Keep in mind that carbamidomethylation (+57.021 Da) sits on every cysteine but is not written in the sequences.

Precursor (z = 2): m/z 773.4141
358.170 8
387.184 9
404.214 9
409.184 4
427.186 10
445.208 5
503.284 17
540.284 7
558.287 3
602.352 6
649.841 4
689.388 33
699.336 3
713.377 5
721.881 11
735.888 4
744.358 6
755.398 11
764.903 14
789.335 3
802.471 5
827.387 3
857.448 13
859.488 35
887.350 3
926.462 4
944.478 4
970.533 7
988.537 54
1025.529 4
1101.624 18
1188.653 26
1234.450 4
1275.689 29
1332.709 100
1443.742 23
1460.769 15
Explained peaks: -
Peptide matches: unassigned

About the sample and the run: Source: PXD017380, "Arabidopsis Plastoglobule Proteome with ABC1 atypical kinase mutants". Species: Arabidopsis thaliana. Recorded for this sample: strain: Col-0; time: 2.5 weeks growth; medium: soil, 16 hour photoperiod. The proteins had been digested by trypsin. Instrument used: Q Exactive.